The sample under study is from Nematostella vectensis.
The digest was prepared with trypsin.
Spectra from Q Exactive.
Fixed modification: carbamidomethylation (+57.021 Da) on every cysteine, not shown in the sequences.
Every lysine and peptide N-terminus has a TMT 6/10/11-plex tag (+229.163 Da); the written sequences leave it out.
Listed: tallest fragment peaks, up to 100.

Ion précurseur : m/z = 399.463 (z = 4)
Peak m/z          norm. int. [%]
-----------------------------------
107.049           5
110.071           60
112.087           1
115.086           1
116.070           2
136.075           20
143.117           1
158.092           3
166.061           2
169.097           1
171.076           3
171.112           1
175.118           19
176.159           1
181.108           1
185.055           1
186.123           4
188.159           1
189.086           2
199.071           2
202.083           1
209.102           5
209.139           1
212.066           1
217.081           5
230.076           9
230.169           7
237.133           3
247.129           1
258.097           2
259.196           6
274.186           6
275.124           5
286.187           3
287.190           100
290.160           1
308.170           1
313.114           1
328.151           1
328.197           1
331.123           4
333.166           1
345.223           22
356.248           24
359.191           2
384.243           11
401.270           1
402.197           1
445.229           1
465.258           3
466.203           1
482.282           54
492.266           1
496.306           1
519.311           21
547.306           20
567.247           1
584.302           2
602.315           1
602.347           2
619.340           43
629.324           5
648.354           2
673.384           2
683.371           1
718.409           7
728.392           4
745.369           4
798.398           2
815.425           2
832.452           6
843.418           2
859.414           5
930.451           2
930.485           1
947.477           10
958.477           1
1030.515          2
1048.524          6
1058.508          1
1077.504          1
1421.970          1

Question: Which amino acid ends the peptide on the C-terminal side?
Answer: R = arginine.

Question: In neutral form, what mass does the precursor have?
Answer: 1593.823 Da, obtained as 4 × (m/z − 1.00728).

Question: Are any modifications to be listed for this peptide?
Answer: No, nothing to report.

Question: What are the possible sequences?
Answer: GPYTDNVHHAVR, 99%

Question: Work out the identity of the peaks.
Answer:
287.190  b(1)
110.071  H immonium
482.282  y(4)
619.340  y(5)
356.248  a(2)
345.223  y(3)
519.311  a(3)
136.075  Y immonium
547.306  b(3)
175.118  y(1)
384.243  b(2)
947.477  y(8)
230.076  int(DN)
230.169  whole tag
718.409  y(6)
259.196  a(1)
832.452  y(7)
1048.524  y(9)
274.186  y(2)
859.414  b(6)-H2O
209.102  int(HA)
275.124  int(HH)
217.081  int(TD)
745.369  b(5)-H2O
331.123  int(TDN)
465.258  y(4)-NH3
237.133  int(VH)
158.092  y(1)-NH3
815.425  y(7)-NH3
1030.515  y(9)-H2O
189.086  int(TD-CO)
930.451  y(8)-NH3
199.071  int(TD-H2O)
648.354  b(4)
181.108  int(HA-CO)
466.203  int(DNVH)
958.477  b(7)-H2O
308.170  int(HAV)
602.315  y(5)-NH3
112.087  R-NH3 immonium
143.117  int(AV-CO)
247.129  int(HH-CO)
313.114  int(TDN-H2O)
202.083  int(DN-CO)
209.139  int(VH-CO)
171.112  int(AV)
328.197  y(3)-NH3
445.229  int(VHHA)

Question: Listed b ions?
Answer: b1, b2, b3 and b4.

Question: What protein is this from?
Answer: Catenin alpha (NEMVEDRAFT_v1g82641, A7RIF5), residues 552 to 563.